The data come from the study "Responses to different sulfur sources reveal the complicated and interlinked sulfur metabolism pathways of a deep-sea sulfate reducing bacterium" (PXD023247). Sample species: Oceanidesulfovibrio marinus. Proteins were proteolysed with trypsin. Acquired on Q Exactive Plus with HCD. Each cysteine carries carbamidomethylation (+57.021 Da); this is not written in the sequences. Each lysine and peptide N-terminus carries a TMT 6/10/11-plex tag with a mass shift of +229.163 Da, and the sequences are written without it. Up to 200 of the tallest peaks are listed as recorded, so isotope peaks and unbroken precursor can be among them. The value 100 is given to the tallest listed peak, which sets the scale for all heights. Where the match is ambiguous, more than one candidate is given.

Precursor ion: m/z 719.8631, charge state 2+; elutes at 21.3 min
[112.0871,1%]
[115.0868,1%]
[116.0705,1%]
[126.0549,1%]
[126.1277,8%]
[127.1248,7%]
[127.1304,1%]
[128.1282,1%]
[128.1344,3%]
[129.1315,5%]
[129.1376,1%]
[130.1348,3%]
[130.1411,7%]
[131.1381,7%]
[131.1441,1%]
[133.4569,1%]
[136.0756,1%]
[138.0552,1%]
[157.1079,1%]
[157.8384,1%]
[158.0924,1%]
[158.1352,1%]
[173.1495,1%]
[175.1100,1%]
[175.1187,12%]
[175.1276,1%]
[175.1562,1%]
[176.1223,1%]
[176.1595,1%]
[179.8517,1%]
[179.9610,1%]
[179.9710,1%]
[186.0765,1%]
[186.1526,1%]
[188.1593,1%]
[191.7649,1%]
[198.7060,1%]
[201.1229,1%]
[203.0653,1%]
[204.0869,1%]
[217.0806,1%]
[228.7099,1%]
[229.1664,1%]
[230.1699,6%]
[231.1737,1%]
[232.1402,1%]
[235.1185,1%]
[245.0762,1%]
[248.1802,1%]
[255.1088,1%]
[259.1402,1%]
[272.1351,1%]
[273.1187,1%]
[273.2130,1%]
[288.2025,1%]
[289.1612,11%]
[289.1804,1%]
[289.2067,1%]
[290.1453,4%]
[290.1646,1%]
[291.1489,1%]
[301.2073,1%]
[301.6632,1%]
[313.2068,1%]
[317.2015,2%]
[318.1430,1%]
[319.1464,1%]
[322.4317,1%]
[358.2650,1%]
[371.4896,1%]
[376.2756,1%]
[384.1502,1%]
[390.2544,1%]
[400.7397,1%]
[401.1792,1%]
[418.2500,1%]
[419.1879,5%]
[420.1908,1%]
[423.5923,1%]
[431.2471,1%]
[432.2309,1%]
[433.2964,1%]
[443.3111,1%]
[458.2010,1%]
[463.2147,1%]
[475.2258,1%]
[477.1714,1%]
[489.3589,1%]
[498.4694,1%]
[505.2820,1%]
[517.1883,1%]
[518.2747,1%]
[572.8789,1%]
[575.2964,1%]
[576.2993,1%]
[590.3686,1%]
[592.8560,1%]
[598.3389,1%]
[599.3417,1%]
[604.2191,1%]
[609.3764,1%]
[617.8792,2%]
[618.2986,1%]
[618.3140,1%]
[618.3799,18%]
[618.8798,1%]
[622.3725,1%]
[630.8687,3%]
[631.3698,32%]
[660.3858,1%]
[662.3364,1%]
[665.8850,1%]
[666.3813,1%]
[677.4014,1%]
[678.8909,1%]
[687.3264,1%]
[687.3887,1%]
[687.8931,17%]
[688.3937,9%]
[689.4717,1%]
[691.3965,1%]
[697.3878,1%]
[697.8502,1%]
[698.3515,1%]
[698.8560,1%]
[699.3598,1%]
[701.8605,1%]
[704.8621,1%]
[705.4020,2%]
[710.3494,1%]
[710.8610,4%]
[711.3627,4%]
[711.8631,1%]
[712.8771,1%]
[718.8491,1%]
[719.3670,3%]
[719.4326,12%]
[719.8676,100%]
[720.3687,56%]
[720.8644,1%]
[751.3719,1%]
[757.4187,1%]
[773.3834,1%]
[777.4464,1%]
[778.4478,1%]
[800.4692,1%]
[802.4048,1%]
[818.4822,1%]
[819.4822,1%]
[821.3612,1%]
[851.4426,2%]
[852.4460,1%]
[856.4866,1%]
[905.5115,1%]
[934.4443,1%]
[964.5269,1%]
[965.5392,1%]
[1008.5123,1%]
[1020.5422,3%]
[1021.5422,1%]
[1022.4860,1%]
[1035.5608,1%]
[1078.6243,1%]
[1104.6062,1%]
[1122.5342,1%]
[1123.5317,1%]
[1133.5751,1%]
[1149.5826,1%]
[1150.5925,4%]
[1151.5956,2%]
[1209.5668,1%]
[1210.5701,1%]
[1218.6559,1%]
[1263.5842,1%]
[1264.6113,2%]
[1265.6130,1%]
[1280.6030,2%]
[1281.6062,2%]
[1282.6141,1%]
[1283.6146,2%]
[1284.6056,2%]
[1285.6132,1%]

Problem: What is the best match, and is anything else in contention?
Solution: STSLSLSDEDR 0.99

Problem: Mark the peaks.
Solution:
ion	m/z
Imm-R-NH3	112.0871
reporter ion	126.1277
reporter ion	127.1248
reporter ion	127.1304
reporter ion	128.1282
reporter ion	128.1344
reporter ion	129.1315
reporter ion	129.1376
reporter ion	130.1348
reporter ion	130.1411
reporter ion	131.1381
reporter ion	131.1441
y1-H2O	157.1079
y1-NH3	158.0924
y1	175.1187
y1 13C	176.1223
intact tag	230.1699
intact tag 13C	231.1737
y2-H2O	272.1351
y2-NH3	273.1187
a1	289.2067
y2	290.1453
y2 13C	291.1489
b1	317.2015
a2	390.2544
y3-H2O	401.1792
b2	418.2500
y3	419.1879
y3 13C	420.1908
b3	505.2820
y4-NH3	517.1883
y5-NH3	604.2191
a5	677.4014
b5-H2O	687.3887
b5	705.4020
precursor-H2O 2+	710.8610
precursor-H2O 2+ 13C	711.3627
precursor-H2O 2+ 13C2	711.8631
precursor 2+	719.8676
precursor 2+ 13C	720.3687
precursor 2+ 13C2	720.8644
b6-H2O	800.4692
b6	818.4822
b6 13C	819.4822
y7	821.3612
b7	905.5115
y8	934.4443
b8	1020.5422
b8 13C	1021.5422
y10	1122.5342
y10 13C	1123.5317
b9	1149.5826
b10	1264.6113
b10 13C	1265.6130

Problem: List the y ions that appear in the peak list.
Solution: y1, y2, y3, y7, y8 and y10.